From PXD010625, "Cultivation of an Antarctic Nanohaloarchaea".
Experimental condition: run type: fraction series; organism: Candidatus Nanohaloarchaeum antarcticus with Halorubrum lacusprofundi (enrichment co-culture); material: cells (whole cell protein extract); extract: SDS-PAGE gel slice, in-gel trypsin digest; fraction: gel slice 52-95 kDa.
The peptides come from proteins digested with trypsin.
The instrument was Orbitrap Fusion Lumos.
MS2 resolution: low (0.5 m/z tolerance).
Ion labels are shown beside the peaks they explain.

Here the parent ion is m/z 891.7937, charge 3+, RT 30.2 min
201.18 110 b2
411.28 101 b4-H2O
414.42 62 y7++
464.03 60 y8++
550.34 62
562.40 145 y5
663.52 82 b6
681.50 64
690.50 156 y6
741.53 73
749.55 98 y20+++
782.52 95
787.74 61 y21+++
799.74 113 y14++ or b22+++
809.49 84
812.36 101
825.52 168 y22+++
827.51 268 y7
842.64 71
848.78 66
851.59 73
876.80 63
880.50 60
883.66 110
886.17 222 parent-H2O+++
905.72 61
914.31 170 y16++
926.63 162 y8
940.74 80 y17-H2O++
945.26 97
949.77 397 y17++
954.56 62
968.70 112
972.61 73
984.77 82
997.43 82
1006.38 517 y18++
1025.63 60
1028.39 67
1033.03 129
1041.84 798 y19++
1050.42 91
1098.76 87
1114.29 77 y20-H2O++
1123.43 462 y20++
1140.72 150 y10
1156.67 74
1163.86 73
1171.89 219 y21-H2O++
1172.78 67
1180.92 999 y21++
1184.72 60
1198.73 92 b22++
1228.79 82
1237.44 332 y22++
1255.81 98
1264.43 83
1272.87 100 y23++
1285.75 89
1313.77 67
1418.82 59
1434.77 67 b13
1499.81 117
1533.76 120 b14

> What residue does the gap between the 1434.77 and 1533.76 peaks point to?
For a gap of 98.99, the match is valine (V), with residue mass 99.07.

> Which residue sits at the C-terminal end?
Lysine, K.

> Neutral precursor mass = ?
Taking the proton mass 1.00728 off the m/z and then multiplying by 3 gives 2672.359 Da.

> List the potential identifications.
EAIDYALANDRDSVTLVHKGNIMK
Chance of being right: 99%

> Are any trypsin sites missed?
Yes; the enzyme missed 2, after R11 and K19.